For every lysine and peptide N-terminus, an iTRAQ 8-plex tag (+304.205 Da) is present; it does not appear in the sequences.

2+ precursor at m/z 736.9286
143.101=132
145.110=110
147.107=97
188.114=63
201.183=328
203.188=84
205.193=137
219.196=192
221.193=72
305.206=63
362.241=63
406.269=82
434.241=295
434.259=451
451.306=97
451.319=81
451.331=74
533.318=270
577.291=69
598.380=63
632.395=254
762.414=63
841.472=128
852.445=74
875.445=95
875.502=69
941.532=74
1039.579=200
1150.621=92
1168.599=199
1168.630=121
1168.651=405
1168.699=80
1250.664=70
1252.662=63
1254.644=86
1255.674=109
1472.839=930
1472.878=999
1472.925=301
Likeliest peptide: EVVENFK
ID confidence: confident, 99%
PTMs: only the fixed ones
Chemical formula: C53[13C]14H109N15[15N]2O19
Calculated mass: 1471.8496 Da
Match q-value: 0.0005
Source protein: Beta-lactamase (TEU_08950, A0A097QVE5)
Location: 124-130
Organism: Thermococcus eurythermalis
Stretches of unproven order: E4-N5
Fragment matches: a1 = 406.27, b1 = 434.26, y1 = 451.32, b2 = 533.32, y2 = 598.38, b3 = 632.40, y4 = 841.47, b5 = 875.50, y6 = 1039.58, precursor = 1472.84

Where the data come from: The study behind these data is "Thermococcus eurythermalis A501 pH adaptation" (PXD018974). The biological source of the sample is Thermococcus eurythermalis. Conditions of this sample: strain: A501; material: cells; medium: Thermococcales rich medium; time: mid-exponential phase; mixed conditions: pH 4, pH 7 (control), pH 9; genome: CP008887-CP008888. Digestion protease: trypsin. These spectra were measured on TripleTOF 5600.